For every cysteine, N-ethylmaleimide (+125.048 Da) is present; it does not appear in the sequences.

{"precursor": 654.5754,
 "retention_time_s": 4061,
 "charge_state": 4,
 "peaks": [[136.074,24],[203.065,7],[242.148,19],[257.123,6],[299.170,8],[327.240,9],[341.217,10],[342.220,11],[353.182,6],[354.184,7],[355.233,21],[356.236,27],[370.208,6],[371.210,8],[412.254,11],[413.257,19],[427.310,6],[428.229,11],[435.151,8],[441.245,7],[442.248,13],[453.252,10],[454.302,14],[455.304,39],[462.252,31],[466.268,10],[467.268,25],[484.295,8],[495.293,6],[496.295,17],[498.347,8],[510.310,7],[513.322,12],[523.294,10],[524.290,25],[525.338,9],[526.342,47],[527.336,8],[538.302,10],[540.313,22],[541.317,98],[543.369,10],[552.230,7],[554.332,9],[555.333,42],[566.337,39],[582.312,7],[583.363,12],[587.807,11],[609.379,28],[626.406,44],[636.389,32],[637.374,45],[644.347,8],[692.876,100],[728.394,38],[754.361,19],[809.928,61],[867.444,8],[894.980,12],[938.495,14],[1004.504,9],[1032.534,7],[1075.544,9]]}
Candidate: SDSYVSTSGLYAPIVAHIGDGNVHR (firm)
Molecular formula: C114H175N33O38; Monoisotopic mass: 2614.2776 Da; Intensity explained: 31%; Cleavages seen: 14 of 24; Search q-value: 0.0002; Observed mass: 2614.272 Da
Matched peaks: y5 582.312; y7 +GD 754.361; y8 +I 867.444; y9 +H 1004.504; y10 +A 1075.544; y11^2+ +V 587.807; y12^2+ +I 644.347; y13^2+ +P 692.876; y13^3+ 462.252; y14^2+ +A 728.394; y15^2+ +Y 809.928; y17^2+ +GL 894.980; y18^2+ +S 938.495; y20^2+ +ST 1032.534; b2 +SD 203.065; b5 +SYV 552.230; b4-18 435.151; imm Y 136.074

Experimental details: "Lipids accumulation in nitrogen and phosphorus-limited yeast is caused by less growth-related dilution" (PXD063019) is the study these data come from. Species listed for the study: Yarrowia lipolytica and Rhodotorula toruloides. Sample conditions: strain: IFO0880; material: cells; method: label-free data-dependent acquisition, Orbitrap Fusion Lumos. The peptides come from proteins digested with trypsin. Fragmentation used: HCD.